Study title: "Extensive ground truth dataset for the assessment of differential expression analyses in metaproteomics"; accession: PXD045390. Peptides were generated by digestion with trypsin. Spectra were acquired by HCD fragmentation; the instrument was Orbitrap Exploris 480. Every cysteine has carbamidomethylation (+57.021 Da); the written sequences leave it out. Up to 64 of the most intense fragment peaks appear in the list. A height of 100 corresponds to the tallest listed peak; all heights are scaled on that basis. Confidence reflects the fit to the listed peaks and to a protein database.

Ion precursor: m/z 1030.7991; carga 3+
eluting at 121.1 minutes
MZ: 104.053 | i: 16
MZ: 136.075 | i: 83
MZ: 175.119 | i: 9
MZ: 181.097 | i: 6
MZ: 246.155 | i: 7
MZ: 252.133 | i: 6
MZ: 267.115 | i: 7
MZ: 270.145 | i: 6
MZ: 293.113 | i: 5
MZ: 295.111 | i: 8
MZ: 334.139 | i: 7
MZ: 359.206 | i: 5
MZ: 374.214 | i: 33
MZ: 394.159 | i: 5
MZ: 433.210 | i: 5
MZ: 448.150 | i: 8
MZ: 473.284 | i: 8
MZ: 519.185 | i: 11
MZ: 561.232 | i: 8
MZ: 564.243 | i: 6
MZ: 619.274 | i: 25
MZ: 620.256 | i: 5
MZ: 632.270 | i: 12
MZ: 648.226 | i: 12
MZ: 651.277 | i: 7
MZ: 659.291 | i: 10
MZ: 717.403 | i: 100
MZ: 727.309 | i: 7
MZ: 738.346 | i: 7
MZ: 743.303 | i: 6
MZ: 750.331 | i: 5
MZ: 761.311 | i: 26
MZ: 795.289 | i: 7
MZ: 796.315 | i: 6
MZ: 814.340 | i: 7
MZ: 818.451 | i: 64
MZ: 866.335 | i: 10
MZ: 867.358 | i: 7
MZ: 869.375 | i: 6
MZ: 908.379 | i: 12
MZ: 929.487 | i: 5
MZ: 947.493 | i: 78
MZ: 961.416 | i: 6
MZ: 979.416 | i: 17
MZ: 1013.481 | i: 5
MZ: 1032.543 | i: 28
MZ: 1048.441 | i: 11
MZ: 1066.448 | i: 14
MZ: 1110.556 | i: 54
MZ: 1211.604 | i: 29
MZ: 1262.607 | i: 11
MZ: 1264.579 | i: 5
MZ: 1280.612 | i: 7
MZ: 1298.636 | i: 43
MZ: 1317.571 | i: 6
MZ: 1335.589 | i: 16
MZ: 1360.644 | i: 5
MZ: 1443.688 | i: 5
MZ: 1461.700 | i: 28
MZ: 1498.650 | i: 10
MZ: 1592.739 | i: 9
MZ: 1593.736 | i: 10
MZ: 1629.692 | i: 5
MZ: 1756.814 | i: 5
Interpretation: IDTCAAEFASPTAYMYSTYETPFVGAAR
Estimated confidence: almost certain
Also possible: nothing close
PTMs: only the fixed ones
Formula: C138H200N32O45S2
Mass error: -1.0 ppm
Share of listed intensity explained: 79%
Backbone bonds with an ion: 19 of 27
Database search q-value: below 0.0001
Neutral mass: 3089.375 Da
Stretches of unproven order: I1-A5, P11-A13, P22-F23, G25-A26
Fragment matches:
imm. M: 104.053
imm. Y: 136.075
y1: 175.119
y2: 246.155
int PTA-18: 252.133
int YM-28: 267.115
int PTA: 270.145
int YE: 293.113
int YM: 295.111
y7^2: 359.206
y4: 374.214
int TYE: 394.159
int PTAY: 433.210
int DTCA: 448.150
y5: 473.284
b5: 561.232
b6: 632.270
y7: 717.403
int PTAYMY: 727.309
b7-18: 743.303
b7: 761.311
y8: 818.451
b8: 908.379
y9-18: 929.487
y9: 947.493
b9-18: 961.416
b9: 979.416
b10-18: 1048.441
b10: 1066.448
y10: 1110.556
y11: 1211.604
y12: 1298.636
b13-18: 1317.571
b13: 1335.589
y13-18: 1443.688
y13: 1461.700
b14: 1498.650
y14: 1592.739
y14 isotope: 1593.736
b15: 1629.692